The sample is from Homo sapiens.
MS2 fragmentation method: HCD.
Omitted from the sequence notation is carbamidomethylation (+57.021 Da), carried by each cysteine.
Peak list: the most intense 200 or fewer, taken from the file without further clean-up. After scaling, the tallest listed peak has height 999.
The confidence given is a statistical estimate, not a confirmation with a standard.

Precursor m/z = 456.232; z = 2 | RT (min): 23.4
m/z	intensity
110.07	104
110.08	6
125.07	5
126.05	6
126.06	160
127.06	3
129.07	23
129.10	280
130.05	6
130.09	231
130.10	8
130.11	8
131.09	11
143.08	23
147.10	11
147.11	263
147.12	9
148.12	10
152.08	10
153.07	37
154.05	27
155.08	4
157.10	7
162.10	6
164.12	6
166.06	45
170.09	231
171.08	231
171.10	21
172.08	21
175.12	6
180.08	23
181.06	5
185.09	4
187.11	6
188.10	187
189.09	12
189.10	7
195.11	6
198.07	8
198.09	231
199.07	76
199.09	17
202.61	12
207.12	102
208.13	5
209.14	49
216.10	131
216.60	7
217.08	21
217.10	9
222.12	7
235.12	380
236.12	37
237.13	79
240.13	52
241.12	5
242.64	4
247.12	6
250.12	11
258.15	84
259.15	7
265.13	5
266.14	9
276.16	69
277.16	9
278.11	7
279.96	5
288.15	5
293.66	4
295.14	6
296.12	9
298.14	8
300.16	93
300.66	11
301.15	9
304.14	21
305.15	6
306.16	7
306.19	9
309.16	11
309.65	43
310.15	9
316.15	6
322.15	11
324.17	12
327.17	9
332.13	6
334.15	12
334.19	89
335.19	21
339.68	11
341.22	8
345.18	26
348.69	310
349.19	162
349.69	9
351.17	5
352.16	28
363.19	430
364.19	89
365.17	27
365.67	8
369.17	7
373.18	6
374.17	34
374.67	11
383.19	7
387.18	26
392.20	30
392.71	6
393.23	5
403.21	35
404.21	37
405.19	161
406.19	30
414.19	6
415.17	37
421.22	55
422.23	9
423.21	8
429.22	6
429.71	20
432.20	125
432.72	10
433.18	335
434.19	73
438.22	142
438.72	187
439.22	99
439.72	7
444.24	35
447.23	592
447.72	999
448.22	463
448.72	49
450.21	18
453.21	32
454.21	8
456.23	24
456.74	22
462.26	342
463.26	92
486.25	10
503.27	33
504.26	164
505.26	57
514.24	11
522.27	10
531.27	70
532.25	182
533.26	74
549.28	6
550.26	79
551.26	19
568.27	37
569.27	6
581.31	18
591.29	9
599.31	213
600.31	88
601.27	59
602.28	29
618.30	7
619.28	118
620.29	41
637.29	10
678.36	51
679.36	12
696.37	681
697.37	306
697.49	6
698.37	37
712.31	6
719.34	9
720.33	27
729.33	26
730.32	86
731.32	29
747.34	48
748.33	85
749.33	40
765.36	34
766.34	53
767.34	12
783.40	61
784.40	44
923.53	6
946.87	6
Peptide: QSPHVSEK
Confidence in the match: 99%
Chemical formula: C38H62N12O14; Calculated mass: 910.4508 Da; Neutral mass: 910.449 Da; Stretches of unproven order: none
Fragment annotation: y1 +K (147.11); y2 +E (276.16); y3 +S (363.19); y4 +V (462.26); y5 +H (599.31); y5++ (300.16); y6 +P (696.37); y6++ (348.69); y7 +S (783.40); y7++ (392.20); b2 +QS (216.10); b4 +PH (450.21); b5 +V (549.28); y1-H2O (129.10); y1-NH3 (130.09); y2-H2O (258.15); y3-H2O (345.18); y4-H2O (444.24); y5-H2O (581.31); y6-H2O (678.36); y6-H2O++ (339.68); b2-H2O (198.09); b2-NH3 (199.07); b3-H2O (295.14); b3-NH3 (296.12); b4-H2O (432.20); b4-NH3 (433.18); b4-H2O++ (216.60); b5-H2O (531.27); b5-NH3 (532.25); b5-H2O++ (266.14); b6-H2O (618.30); b6-NH3 (619.28); b6-H2O++ (309.65); b7-H2O (747.34); b7-NH3 (748.33); b7-H2O++ (374.17); a2 (188.10); p-H2O++ (447.23); p-NH3++ (447.72); p++ (456.23); int. SP-CO (157.10); int. SP (185.09); int. VS (187.11); int. SE-CO (189.09); int. PH-CO (207.12); int. HV-CO (209.14); int. SE (217.08); int. PH (235.12); int. HV (237.13); int. VSE-H2O (298.14); int. SPH-H2O (304.14); int. VSE (316.15); int. SPH (322.15); int. HVS (324.17); int. PHV (334.19); int. SPHV (421.22); int. HVSE (453.21); int. PHVSE (550.26); H immonium (110.07); y1-NH3 M+1 (131.09); y1 M+1 (148.12); a2 M+1 (189.10); b2-H2O M+1 (199.09); int. PH-CO M+1 (208.13); b2 M+1 (217.10); int. PH M+1 (236.12); y2-H2O M+1 (259.15); y2 M+1 (277.16); int. SPH-H2O M+1 (305.15); b6-H2O++ M+1 (310.15); int. PHV M+1 (335.19); y6++ M+1 (349.19); y6++ M+2 (349.69); y3 M+1 (364.19); b7-H2O++ M+1 (374.67); y7++ M+1 (392.71); int. SPHV M+1 (422.23); b4-NH3 M+1 (434.19); p-NH3++ M+1 (448.22); p-NH3++ M+2 (448.72); int. HVSE M+1 (454.21); p++ M+1 (456.74); y4 M+1 (463.26); b5-NH3 M+1 (533.26); int. PHVSE M+1 (551.26); y5 M+1 (600.31); b6-NH3 M+1 (620.29); y6-H2O M+1 (679.36); y6 M+1 (697.37); y6 M+2 (698.37); b7-NH3 M+1 (749.33); y7 M+1 (784.40)